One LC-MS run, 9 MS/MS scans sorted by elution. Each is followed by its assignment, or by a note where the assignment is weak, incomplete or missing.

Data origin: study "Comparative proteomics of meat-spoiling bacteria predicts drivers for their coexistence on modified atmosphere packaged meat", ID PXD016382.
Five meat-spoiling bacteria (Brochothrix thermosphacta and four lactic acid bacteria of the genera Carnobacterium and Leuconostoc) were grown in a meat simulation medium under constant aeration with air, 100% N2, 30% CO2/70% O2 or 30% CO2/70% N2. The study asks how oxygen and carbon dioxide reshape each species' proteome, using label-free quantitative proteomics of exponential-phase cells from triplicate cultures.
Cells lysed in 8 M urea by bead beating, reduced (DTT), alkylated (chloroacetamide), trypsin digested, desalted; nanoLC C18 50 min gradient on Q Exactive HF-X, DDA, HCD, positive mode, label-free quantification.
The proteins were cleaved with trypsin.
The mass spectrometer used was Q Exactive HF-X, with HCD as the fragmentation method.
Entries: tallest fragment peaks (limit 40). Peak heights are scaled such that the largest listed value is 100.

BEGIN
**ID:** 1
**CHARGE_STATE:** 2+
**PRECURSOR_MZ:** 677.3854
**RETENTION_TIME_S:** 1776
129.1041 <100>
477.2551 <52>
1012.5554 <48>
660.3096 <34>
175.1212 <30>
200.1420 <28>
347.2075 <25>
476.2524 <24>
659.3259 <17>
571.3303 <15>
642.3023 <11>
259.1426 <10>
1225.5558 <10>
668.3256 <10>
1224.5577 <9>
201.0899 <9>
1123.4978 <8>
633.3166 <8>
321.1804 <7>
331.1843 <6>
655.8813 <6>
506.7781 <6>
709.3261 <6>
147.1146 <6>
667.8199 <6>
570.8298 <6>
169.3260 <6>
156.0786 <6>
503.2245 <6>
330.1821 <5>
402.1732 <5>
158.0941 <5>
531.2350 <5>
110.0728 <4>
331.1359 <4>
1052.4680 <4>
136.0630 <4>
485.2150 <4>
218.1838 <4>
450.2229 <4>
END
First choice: (carb)-VAKPTTAAPAAGAGK (prob. 0.35)
Measured neutral mass: 1352.756 Da
Explained peaks:
mz,ion
129.1041,y1-H2O
147.1146,y1
506.7781,y12(2+)
570.8298,y13(2+)
571.3303,y7
1012.5554,y12

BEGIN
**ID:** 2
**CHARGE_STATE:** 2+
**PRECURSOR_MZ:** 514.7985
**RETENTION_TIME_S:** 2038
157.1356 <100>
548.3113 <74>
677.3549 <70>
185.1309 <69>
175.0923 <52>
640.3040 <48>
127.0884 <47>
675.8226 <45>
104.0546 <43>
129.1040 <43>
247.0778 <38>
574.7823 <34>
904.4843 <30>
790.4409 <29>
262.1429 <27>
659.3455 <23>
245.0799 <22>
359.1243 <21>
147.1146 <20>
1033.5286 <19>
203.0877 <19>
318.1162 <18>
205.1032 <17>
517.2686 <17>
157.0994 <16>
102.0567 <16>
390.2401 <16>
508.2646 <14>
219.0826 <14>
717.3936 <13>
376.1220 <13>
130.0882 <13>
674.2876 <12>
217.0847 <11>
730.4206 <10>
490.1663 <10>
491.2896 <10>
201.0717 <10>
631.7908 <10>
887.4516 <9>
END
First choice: AAGVGVAVAN(deam)AK (prob. 0.25)
Measured neutral mass: 1027.582 Da
Explained peaks:
mz,ion
130.0882,y1-NH3
147.1146,y1
730.4206,y8

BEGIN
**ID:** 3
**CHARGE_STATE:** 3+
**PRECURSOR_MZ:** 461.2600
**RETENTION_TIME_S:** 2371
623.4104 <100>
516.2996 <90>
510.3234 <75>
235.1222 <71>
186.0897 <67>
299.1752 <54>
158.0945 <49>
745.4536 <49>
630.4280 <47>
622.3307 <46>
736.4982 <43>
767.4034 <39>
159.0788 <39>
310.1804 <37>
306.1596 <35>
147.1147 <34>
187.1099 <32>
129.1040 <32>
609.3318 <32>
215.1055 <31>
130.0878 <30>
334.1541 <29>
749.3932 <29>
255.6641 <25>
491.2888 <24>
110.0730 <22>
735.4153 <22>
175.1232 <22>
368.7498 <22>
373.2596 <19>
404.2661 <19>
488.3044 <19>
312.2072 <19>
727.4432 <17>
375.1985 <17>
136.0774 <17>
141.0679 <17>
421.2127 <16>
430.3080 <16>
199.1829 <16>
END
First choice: PHAPLVGTGIEYK (prob. 0.99)
Modified residues: none | Monoisotopic mass: 1380.7402 Da | Precursor error: +13.0 ppm | Share of listed intensity explained: 37% | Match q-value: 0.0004 | Measured neutral mass: 1380.758 Da | Cleavage: one end was not made by the enzyme
Explained peaks:
mz,ion
110.0730,Imm-H
129.1040,y1-H2O
130.0878,y1-NH3
136.0774,Imm-Y
147.1147,y1
235.1222,b2
306.1596,b3
310.1804,y2
375.1985,y7-H2O(2+)
421.2127,y3-H2O
488.3044,a5
516.2996,b5
609.3318,y5
749.3932,y7-H2O
767.4034,y7

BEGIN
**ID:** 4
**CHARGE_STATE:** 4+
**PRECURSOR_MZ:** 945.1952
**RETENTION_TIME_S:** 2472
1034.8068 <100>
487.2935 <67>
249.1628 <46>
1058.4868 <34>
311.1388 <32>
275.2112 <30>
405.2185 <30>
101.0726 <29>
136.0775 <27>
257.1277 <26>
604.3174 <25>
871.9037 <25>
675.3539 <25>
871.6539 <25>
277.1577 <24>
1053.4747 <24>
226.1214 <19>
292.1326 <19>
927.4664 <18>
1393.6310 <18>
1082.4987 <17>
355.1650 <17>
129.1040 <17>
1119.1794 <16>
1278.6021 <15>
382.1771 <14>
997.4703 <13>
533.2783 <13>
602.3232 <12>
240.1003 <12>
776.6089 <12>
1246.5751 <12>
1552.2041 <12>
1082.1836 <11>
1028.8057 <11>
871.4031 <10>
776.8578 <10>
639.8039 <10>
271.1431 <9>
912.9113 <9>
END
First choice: LYQQAAPQEGAEGEAKPADDNTVDGDFEEVDPDKK selected as M+1 (prob. 0.80)
Measured neutral mass: 3776.752 Da (M+1 peak)
Explained peaks:
mz,ion
101.0726,Imm-Q
129.1040,y1-H2O
136.0775,Imm-Y
226.1214,PQ internal
249.1628,a2
257.1277,QQ internal
271.1431,QAA internal
275.2112,y2
277.1577,b2
292.1326,YQ internal
355.1650,PQE internal
405.2185,b3
487.2935,y4
533.2783,b4
602.3232,y5
604.3174,b5
639.8039,y11(2+)
675.3539,b6
1034.8068,y29(3+)
1053.4747,y19(2+)
1058.4868,y30(3+)
1278.6021,y11
1393.6310,y12

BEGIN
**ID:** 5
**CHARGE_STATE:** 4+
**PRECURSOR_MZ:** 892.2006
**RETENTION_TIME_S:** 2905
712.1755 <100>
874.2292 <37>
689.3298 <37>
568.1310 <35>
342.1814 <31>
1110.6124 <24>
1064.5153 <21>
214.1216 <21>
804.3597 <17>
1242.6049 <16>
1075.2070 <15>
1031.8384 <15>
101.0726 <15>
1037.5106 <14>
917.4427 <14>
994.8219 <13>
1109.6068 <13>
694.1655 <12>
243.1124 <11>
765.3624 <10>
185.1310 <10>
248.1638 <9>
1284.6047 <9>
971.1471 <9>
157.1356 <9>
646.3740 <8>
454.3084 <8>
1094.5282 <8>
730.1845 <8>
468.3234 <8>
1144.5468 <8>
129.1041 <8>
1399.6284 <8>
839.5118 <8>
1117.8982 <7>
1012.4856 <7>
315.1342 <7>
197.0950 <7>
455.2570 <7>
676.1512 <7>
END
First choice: VNQLQAGQNKPVTYFTASDHSDLDQNFNLATK selected as M+1 (prob. 0.75); else VNQLQAGQN(deam)KPVTYFTASDHSDLDQNFNLATK (prob. 0.05)
A deamidated peptide is hard to tell from a heavier isotope of the unmodified one.
Measured neutral mass: 3564.773 Da (M+1 peak)
Explained peaks (top candidate):
mz,ion
101.0726,Imm-Q
129.1041,y1-H2O
197.0950,b2-NH3
214.1216,b2
248.1638,y2
342.1814,b3
971.1471,y26(3+)
994.8219,y27(3+)
1012.4856,y18(2+)
1037.5106,y28(3+)
1075.2070,y29(3+)
1117.8982,y30(3+)
1144.5468,y20(2+)
1242.6049,y22(2+)

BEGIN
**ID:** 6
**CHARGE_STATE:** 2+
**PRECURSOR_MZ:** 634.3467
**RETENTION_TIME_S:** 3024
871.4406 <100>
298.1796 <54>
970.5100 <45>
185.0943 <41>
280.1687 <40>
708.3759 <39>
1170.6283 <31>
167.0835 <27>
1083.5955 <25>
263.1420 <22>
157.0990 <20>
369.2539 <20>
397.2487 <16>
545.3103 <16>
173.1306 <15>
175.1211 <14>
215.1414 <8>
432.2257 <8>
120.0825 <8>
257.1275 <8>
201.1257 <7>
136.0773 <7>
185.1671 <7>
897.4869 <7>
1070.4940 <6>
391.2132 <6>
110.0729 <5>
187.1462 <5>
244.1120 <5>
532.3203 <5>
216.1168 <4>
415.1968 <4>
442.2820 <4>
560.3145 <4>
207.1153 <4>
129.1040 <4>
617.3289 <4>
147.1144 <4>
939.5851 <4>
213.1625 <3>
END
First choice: PSLVYYIQER (prob. 0.99)
Modified residues: none | Monoisotopic mass: 1266.6608 Da | Precursor error: +14.2 ppm | Share of listed intensity explained: 87% | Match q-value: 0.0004 | Measured neutral mass: 1266.679 Da | Cleavage: one end was not made by the enzyme
Explained peaks:
mz,ion
136.0773,Imm-Y
157.0990,a2
167.0835,b2-H2O
173.1306,SL-CO internal
175.1211,y1
185.0943,b2
185.1671,LV-CO internal
201.1257,SL internal
213.1625,LV internal
263.1420,VY internal
280.1687,b3-H2O
298.1796,b3
369.2539,a4
397.2487,b4
415.1968,y3-NH3
432.2257,y3
532.3203,a5
545.3103,y4
560.3145,b5
708.3759,y5
871.4406,y6
970.5100,y7
1083.5955,y8
1170.6283,y9

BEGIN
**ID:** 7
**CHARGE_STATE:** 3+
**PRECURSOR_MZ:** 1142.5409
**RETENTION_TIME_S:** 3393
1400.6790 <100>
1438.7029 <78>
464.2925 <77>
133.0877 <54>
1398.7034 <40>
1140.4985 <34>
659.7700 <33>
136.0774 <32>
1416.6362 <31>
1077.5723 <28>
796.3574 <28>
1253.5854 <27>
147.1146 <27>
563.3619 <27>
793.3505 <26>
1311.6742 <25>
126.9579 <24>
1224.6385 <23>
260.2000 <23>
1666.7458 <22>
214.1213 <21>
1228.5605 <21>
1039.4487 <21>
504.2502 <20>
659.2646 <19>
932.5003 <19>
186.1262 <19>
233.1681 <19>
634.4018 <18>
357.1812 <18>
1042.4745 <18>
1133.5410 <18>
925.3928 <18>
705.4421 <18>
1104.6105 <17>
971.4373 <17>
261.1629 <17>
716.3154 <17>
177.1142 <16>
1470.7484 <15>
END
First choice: QSEHNSLYDEDLATYTSASSFDQEAAVGFIK selected as M+2 (prob. 0.90)
Modified residues: none | Monoisotopic mass: 3422.5426 Da | Share of listed intensity explained: 40% | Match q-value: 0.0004 | Measured neutral mass: 3424.601 Da (M+2 peak)
Explained peaks:
mz,ion
136.0774,Imm-Y
147.1146,y1
233.1681,FI-CO internal
260.2000,y2
261.1629,FI internal
464.2925,y4
563.3619,y5
634.4018,y6
659.7700,b11(2+)
705.4421,y7
716.3154,b12(2+)
793.3505,b14-H2O(2+)
1077.5723,y10
1224.6385,y11
1311.6742,y12
1398.7034,y13

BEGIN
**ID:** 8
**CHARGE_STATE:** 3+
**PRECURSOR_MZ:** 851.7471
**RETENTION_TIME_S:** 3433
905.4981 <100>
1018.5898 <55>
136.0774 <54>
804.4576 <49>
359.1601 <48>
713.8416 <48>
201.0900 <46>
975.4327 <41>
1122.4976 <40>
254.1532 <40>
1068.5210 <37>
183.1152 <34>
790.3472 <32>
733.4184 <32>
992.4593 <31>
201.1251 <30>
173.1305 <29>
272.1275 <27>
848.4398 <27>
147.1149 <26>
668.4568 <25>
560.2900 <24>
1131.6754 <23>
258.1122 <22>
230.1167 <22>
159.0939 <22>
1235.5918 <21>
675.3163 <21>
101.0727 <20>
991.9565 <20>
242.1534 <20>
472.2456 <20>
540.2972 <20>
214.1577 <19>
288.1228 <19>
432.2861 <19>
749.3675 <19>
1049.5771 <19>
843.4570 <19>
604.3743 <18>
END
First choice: LSAEAVAEQAGYQLFGQN(deam)DHFEK (prob. 0.90)
Modified residues: deamidation on N18 | Monoisotopic mass: 2552.1819 Da | Precursor error: +14.7 ppm | Share of listed intensity explained: 48% | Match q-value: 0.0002 | Species: Leuconostoc gasicomitatum | Measured neutral mass: 2552.219 Da
Explained peaks:
mz,ion
101.0727,Imm-Q
136.0774,Imm-Y
147.1149,y1
173.1305,a2
183.1152,b2-H2O
201.1251,b2
242.1534,AVA internal
254.1532,b3-H2O
272.1275,AEA internal
288.1228,SAE internal
359.1601,SAEA internal
472.2456,b5
560.2900,y4
675.3163,y5
790.3472,y6
975.4327,y8
991.9565,y17(2+)
992.4593,y17(2+) 13C
1122.4976,y9
1235.5918,y10

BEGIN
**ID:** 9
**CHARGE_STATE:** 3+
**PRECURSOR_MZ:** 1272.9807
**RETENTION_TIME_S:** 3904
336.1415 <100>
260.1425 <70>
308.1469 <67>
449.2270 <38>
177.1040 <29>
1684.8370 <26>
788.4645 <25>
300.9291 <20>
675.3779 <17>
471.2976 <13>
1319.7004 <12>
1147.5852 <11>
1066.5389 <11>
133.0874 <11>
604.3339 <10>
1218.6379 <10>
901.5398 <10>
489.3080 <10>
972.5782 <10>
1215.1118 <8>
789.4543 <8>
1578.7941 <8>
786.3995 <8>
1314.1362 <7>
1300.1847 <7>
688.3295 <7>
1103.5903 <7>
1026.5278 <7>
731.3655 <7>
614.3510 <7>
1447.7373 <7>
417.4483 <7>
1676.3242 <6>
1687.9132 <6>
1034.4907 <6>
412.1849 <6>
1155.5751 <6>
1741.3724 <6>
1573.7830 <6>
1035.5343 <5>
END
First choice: (cam)-FMLPNAEYLIHQPMGGAVGGTQQTDMAIIADQLTK (prob. 0.40)
Measured neutral mass: 3815.920 Da
Explained peaks:
mz,ion
177.1040,a1
308.1469,a2
336.1415,b2
412.1849,PNAE internal
449.2270,b3
471.2976,y4-H2O
489.3080,y4
604.3339,y5
675.3779,y6
731.3655,b6
788.4645,y7
901.5398,y8
972.5782,y9
1218.6379,y11
1319.7004,y12
1447.7373,y13
1676.3242,y32-NH3(2+)
1684.8370,y32(2+)
1741.3724,y33(2+)